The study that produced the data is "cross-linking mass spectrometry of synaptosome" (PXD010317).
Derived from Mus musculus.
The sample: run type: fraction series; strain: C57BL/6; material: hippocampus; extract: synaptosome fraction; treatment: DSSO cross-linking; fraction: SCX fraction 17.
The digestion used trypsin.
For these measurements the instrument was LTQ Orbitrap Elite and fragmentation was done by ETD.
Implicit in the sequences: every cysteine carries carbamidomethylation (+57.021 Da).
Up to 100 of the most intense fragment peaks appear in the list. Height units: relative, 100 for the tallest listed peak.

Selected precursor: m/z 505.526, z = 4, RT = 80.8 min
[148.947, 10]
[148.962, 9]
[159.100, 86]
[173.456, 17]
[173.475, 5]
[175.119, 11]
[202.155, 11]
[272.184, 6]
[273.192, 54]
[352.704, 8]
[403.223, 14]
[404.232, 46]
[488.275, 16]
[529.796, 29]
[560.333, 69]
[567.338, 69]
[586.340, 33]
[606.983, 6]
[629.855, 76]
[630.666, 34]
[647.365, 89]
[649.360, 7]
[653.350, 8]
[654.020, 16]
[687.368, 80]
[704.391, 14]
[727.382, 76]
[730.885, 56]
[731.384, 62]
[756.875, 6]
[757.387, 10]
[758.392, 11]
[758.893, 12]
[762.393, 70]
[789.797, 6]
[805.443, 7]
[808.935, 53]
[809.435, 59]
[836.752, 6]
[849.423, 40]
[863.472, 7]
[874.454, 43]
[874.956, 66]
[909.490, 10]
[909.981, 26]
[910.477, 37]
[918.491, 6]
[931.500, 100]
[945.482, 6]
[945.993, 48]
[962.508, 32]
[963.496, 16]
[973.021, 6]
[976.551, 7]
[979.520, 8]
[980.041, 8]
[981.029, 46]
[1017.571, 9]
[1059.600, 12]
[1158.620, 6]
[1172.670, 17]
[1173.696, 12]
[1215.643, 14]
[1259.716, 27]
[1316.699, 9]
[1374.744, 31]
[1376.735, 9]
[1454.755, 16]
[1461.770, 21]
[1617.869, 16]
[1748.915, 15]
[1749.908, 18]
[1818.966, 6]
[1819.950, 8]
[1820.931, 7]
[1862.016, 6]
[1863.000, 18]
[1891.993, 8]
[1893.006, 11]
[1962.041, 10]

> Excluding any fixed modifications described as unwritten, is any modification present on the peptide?
None to report.

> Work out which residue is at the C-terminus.
R = arginine.

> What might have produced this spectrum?
LAAMRSDSLVPGTHTPPIR
Est. probability: 99%
Could also be: none

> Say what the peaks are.
175.119 → y1
159.100 → z1
272.184 → z2
567.338 → z5
704.391 → z6
352.704 → z6^2
805.443 → z7
403.223 → z7^2
529.796 → z10^2
586.340 → z11^2
629.855 → z12^2
687.368 → z13^2
730.885 → z14^2
808.935 → z15^2
874.454 → z16^2
909.981 → z17^2
606.983 → z17^3
630.666 → z18^3
202.155 → c2
273.192 → c3
404.232 → c4
560.333 → c5
647.365 → c6
762.393 → c7
849.423 → c8
962.508 → c9
1158.620 → c11
1215.643 → c12
1316.699 → c13
727.382 → c14^2
1748.915 → c17
874.956 → c17^2
931.500 → c18^2
863.472 → z8+H
1059.600 → z10+H
1172.670 → z11+H
1259.716 → z12+H
1374.744 → z13+H
1461.770 → z14+H
1617.869 → z15+H
1819.950 → z17+H
731.384 → z14^2 M+1
809.435 → z15^2 M+1
910.477 → z17^2 M+1
1749.908 → c17 M+1

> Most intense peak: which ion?
Ion: c18^2. m/z: 931.500. Corresponds to the first 18 residues (LAAMRSDSLVPGTHTPPI), charge 2+.

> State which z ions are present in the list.
z1, z2, z5, z6, z7, z10, z11, z12, z13, z14, z15, z16, z17 and z18.

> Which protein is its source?
Phosphatase and actin regulator 1 (Phactr1, Q2M3X8), residues 90 to 108.

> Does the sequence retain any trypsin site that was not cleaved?
Missed after R5; count 1.